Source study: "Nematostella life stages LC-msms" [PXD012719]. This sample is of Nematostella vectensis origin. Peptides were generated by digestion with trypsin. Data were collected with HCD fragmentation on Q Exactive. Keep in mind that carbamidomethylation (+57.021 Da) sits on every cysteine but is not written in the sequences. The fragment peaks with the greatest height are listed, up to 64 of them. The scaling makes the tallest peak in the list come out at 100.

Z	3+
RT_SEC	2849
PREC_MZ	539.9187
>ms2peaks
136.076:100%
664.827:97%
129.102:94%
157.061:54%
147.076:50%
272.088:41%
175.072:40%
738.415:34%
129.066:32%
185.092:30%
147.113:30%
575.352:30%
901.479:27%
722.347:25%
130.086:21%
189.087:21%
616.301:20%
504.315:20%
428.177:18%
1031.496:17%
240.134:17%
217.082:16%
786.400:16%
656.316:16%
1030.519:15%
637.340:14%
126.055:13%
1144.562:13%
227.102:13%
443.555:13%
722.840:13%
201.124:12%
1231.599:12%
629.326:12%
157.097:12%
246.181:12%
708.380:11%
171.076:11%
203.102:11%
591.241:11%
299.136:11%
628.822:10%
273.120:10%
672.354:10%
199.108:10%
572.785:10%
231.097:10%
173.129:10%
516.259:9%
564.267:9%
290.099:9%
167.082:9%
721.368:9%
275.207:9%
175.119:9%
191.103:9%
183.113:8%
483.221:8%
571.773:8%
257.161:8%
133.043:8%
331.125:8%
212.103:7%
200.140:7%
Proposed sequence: SSDPSNEYYATQKK
Match confidence: high, 99%
Not ruled out: nothing close
Modifications: none
Formula: C69H104N18O27
Theoretical neutral mass: 1616.7318 Da
Precursor error: +1.5 ppm
Explained intensity: 70%
Protein: Histidine kinase/HSP90-like ATPase domain-containing protein (NEMVEDRAFT_v1g181671, A7RT97)
Taxon: Nematostella vectensis
Order not shown by the fragments: T11-Q12
Ion assignments:
- 147.113: y1 +K
- 275.207: y2 +K
- 504.315: y4 +TQ
- 575.352: y5 +A
- 738.415: y6 +Y
- 901.479: y7 +Y
- 1030.519: y8 +E
- 1144.562: y9 +N
- 572.785: y9^2+
- 1231.599: y10 +S
- 616.301: y10^2+
- 664.827: y11^2+ +P
- 443.555: y11^3+
- 722.347: y12^2+ +D
- 175.072: b2 +SS
- 290.099: b3 +D
- 129.102: y1-H2O
- 130.086: y1-NH3
- 564.267: y9-NH3^2+
- 656.316: y11-NH3^2+
- 157.061: b2-H2O
- 272.088: b3-H2O
- 147.076: a2
- 157.097: PS-CO internal
- 167.082: PS-H2O internal
- 185.092: PS internal
- 257.161: QK internal
- 299.136: PSN internal
- 331.125: SNE internal
- 428.177: PSNE internal
- 591.241: PSNEY internal
- 136.076: Imm-Y